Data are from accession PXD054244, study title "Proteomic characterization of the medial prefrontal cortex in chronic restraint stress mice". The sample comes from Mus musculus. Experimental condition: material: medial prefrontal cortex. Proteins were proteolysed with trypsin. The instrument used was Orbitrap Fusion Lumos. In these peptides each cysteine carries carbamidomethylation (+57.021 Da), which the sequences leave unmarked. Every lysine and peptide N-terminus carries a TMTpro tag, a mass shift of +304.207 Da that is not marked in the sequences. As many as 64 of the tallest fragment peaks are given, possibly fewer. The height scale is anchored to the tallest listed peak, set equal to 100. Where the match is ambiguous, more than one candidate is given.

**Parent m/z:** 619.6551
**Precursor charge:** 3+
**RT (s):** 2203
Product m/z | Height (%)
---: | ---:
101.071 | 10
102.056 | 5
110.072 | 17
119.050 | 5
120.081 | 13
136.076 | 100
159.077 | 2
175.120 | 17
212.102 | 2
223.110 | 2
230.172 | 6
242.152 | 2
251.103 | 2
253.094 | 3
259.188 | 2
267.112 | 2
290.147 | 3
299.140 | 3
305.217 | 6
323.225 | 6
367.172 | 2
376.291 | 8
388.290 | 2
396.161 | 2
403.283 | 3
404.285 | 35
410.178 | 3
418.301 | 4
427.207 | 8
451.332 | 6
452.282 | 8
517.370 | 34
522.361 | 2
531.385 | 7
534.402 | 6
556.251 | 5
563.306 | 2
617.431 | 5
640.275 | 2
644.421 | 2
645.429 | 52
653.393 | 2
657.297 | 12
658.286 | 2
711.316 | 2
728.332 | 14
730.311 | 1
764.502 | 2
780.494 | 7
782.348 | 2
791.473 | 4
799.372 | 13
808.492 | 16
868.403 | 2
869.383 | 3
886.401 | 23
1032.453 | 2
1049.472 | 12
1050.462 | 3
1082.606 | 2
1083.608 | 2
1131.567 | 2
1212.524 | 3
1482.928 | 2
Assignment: VLQYYSAATEHDR
Probability: 0.99
Modifications: only the fixed ones
Theoretical neutral mass: 1855.9389 Da
Error: +2.4 ppm
Bonds covered: 12 of 12
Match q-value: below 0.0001
Protein: Serine/threonine-protein kinase mTOR (Mtor, Q9JLN9)
Position in protein: 1772-1784
Protein's organism: Mus musculus
Measured neutral mass: 1855.943 Da
Stretches of unproven order: none
Ion assignments: 101.07 immonium Q | 102.06 immonium E | 110.07 immonium H | 136.08 immonium Y | 159.08 internal-SA | 175.12 y1 | 223.11 internal-YS-CO | 242.15 internal-LQ | 251.10 internal-YS | 253.09 internal-HD | 267.11 internal-EH | 290.15 y2 | 305.22 whole tag | 376.29 a1 | 404.29 b1 | 410.18 y3-NH3 | 427.21 y3 | 517.37 b2 | 556.25 y4 | 617.43 a3 | 640.28 y5-NH3 | 645.43 b3 | 657.30 y5 | 711.32 y6-NH3 | 728.33 y6 | 780.49 a4 | 782.35 y7-NH3 | 791.47 b4-NH3 | 799.37 y7 | 808.49 b4 | 868.40 y8-H2O | 869.38 y8-NH3 | 886.40 y8 | 1049.47 y9 | 1212.52 y10